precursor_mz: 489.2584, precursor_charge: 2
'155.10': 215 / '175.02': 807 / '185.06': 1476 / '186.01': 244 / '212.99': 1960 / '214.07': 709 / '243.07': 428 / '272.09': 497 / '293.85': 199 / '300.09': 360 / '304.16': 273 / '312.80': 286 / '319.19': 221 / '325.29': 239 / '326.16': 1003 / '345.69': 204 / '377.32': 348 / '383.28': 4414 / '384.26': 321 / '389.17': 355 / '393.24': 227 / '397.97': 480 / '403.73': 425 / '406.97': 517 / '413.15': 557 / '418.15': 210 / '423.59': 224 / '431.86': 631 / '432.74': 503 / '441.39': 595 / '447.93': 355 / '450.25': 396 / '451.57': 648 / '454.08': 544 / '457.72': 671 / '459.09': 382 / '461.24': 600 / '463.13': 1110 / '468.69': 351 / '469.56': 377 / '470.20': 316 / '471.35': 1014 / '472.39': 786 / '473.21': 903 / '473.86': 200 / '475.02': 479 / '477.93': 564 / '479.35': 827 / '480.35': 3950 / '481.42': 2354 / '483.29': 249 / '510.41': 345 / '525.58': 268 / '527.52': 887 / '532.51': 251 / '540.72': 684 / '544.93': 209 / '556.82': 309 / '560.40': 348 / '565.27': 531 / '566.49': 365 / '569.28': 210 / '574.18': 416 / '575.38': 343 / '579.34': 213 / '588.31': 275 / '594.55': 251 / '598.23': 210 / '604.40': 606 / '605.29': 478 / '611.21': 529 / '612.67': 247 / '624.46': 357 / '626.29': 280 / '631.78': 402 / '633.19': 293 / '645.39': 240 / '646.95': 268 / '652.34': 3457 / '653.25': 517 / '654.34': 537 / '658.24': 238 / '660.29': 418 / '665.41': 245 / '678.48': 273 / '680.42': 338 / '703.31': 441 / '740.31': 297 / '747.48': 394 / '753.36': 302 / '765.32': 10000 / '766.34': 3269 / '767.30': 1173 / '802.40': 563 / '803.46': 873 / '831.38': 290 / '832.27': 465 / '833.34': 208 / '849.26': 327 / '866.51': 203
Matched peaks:
  175.02 y1
  304.16 y2
  565.27 y4
  652.34 y5
  765.32 y6
  383.28 y6++
  212.99 b2
  326.16 b3
  527.52 b5
  803.46 b7
  185.06 a2
  480.35 precursor-H2O++
  653.25 y5 M+1
  766.34 y6 M+1
Peptide candidates:
1. IVLSNM(ox)ER, probability 0.99
PTMs: oxidation on M6 | Formula: C40H72N12O14S | Mass error: +1.1 ppm | Share of listed intensity explained: 47% | Cleavages seen: 6 of 7 | Source protein: Inositol monophosphatase 1 (Impa1, P97697) | Protein's organism: Rattus norvegicus | Observed mass: 976.502 Da

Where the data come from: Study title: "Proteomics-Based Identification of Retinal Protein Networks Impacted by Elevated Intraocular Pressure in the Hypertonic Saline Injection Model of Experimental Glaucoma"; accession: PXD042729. The biological source of the sample is Rattus norvegicus. Experimental condition: strain: Brown Norway; material: retina; health: ocular hypertension; treatment: hypertonic saline episcleral vein injection; time: 3 weeks after ocular hypertension. The digesting enzyme was trypsin. Instrument | LTQ Orbitrap Velos. Low-resolution MS/MS; allow 0.5 m/z on fragment masses.